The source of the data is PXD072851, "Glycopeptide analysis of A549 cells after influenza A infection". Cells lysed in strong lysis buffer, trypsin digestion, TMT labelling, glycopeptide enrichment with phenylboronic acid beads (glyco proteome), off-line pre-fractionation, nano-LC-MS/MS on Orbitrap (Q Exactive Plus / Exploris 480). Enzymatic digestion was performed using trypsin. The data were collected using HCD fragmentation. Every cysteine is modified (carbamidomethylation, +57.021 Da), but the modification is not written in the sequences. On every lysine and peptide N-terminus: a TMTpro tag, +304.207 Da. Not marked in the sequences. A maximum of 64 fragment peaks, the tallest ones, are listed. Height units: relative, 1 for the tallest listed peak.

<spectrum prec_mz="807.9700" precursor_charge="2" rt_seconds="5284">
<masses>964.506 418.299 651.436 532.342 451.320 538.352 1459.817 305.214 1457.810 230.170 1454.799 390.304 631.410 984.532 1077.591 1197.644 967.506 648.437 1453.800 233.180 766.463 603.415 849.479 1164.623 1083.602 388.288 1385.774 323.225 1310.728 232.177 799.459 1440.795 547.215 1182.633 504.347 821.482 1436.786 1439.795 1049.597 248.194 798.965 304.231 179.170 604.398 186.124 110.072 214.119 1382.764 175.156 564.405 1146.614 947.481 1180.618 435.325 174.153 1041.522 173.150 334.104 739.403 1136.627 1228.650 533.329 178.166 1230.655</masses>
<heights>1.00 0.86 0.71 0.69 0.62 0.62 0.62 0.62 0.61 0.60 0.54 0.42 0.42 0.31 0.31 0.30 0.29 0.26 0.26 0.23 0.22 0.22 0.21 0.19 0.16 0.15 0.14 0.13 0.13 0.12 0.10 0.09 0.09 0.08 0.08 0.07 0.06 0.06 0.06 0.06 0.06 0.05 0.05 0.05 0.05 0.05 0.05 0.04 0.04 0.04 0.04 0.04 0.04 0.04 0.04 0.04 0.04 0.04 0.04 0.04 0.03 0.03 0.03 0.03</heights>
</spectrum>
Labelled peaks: y1 (451.32), y2 (538.35), y3 (651.44), y4 (766.46), y5 (984.53), y6 (1083.60), y7 (1197.64), b1 (418.30), b2 (532.34), b3 (631.41), b4 (849.48), b5 (964.51), b6 (1077.59), b7 (1164.62), y5-NH3 (967.51), y7-NH3 (1180.62), b5-NH3 (947.48), b7-H2O (1146.61), a1 (390.30), a2 (504.35), a3 (603.42), a4 (821.48), a6 (1049.60), a7 (1136.63), p-H2O++ (798.97), p-NH3++ (799.46), internal NV-CO (186.12), internal NV (214.12), internal W(diox)D (334.10), internal NVW(diox)D (547.22), cleaved tag (305.21)
Rank 1: LNVW(diox)DLSK (90%)
PTMs: dioxidation on W4 | Error: -1.2 ppm | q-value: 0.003 | Observed mass: 1613.925 Da | Order taken from the database: none